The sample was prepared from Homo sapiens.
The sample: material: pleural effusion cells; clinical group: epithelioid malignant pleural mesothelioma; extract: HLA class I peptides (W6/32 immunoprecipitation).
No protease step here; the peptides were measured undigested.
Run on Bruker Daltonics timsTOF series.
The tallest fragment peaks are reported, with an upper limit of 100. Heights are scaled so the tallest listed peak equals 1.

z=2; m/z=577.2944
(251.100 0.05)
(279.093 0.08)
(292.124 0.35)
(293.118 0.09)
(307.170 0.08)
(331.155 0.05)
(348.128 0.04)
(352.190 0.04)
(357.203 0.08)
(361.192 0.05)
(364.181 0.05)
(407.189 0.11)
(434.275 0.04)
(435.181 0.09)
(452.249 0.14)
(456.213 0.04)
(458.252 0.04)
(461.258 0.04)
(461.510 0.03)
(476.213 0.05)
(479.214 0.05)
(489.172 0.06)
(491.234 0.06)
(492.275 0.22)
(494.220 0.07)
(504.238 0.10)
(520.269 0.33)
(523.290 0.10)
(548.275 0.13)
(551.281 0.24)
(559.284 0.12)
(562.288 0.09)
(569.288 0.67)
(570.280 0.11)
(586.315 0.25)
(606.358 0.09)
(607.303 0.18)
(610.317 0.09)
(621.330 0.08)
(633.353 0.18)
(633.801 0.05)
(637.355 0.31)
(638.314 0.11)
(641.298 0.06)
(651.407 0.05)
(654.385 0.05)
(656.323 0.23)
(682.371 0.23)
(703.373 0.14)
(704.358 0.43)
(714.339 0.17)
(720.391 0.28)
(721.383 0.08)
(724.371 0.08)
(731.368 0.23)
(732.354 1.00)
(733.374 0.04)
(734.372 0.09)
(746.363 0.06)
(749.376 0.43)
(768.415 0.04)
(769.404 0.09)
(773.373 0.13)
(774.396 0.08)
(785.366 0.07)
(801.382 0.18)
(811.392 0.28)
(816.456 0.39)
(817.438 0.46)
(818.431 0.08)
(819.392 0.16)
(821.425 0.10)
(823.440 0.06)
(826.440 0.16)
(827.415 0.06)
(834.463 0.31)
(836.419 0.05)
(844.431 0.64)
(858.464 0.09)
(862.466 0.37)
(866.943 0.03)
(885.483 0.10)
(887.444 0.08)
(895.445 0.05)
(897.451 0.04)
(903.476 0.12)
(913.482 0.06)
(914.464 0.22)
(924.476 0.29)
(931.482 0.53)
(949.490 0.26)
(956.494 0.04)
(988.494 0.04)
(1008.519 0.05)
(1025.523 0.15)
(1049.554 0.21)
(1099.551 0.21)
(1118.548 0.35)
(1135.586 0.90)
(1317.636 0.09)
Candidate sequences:
1. QTLKDYLSW, 99%
PTMs: none; Molecular formula: C54H80N12O16; Monoisotopic mass: 1152.5815 Da; Mass error: -6.3 ppm; Intensity explained: 35%; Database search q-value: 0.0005; Protein match: Probable tRNA(His) guanylyltransferase (THG1L, Q9NWX6); Position in protein: 167-175; Order not shown by the fragments: K4-D5
Interpreted peaks: 292.124 -> y2; 364.181 -> YLS internal; 407.189 -> KDY internal; 458.252 -> TLKD internal; 479.214 -> DYLS internal; 520.269 -> LKDY internal; 569.288 -> b5-NH3; 586.315 -> b5; 721.383 -> a6; 731.368 -> b6-H2O; 732.354 -> b6-NH3; 749.376 -> b6; 811.392 -> y6; 834.463 -> a7; 862.466 -> b7; 924.476 -> y7; 931.482 -> b8-H2O; 949.490 -> b8; 1025.523 -> y8